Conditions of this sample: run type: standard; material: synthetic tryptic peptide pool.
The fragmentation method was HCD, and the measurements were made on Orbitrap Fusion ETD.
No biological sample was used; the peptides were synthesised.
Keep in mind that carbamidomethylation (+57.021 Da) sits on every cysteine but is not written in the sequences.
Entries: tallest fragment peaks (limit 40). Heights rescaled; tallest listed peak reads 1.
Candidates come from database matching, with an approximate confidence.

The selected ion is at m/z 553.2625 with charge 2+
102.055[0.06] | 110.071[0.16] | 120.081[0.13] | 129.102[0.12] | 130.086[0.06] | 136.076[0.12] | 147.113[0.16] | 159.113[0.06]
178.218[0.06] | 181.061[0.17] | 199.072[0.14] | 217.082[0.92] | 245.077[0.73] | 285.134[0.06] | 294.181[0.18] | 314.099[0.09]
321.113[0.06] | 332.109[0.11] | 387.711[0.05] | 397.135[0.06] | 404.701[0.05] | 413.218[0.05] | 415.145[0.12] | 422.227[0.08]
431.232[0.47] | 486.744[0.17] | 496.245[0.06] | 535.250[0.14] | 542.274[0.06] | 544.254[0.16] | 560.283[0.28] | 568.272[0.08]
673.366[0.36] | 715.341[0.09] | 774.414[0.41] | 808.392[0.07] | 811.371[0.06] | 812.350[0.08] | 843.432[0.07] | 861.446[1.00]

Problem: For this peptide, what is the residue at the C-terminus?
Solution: Lysine, K.

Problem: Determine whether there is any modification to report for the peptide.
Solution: The answer is no.

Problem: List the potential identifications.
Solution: DESTLEHFK
Confidence in the match: near certain, 99%
Close rivals: n/a

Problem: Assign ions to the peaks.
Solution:
- 147.113: y1+
- 294.181: y2+
- 560.283: y4+
- 673.366: y5+
- 774.414: y6+
- 387.711: y6++
- 861.446: y7+
- 245.077: b2+
- 332.109: b3+
- 129.102: y1-H2O+
- 130.086: y1-NH3+
- 542.274: y4-H2O+
- 843.432: y7-H2O+
- 486.744: y8-H2O++
- 314.099: b3-H2O+
- 415.145: b4-H2O+
- 217.082: a2+
- 544.254: prec-H2O++
- 285.134: internal HF
- 102.055: immonium E
- 110.071: immonium H
- 120.081: immonium F

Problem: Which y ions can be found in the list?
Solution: y1, y2, y4, y5, y6 and y7.

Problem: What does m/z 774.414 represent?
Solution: For m/z 774.414, the assignment is y6+: the last 6 residues (TLEHFK), charge 1+.

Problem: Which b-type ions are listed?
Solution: b2 and b3.

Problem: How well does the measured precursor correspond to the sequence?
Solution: m/z calculated: 553.2617. Resulting error: +1.5 ppm.